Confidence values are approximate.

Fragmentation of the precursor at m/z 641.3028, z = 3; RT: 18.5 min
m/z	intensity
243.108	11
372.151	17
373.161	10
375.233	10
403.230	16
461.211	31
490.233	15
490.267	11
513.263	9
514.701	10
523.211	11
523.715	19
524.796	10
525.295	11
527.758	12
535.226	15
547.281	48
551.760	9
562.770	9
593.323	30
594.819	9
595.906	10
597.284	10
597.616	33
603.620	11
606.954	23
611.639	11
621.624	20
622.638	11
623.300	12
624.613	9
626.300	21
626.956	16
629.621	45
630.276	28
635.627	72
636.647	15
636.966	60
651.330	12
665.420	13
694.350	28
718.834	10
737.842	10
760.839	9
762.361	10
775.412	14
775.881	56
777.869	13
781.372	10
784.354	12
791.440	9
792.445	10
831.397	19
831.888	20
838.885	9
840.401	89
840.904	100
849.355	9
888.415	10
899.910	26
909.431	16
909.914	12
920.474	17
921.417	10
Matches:
  NQEYSDHKEQFLVER, probability 99%
PTMs: none
Molecular formula: C83H124N24O29
Mass error: -5.2 ppm
Share of listed intensity explained: 42%
Cleavages seen: 9 of 14
Order not shown by the fragments: N1-Q2, S5-D6, F11-L12, V13-R15
Assigned peaks: {"b2": 243.108, "b3": 372.151, "y3": 403.230, "y8++": 524.796, "y8++ 13C": 525.295, "y9++": 593.323, "b10++": 630.276, "p-NH3+++": 635.627, "y11++": 694.350, "y12++": 775.881, "y6": 791.440, "y13-H2O++": 831.397, "y13-NH3++": 831.888, "y13++": 840.401, "y13++ 13C": 840.904, "y7": 920.474}

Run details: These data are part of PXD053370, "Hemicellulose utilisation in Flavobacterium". organism=Flavobacterium sp. F52. Conditions of this sample: strain: DSM2064 (UW101); material: whole cells; medium: minimal A medium with xyloglucan. The digest was prepared with trypsin. The data come from Orbitrap Fusion.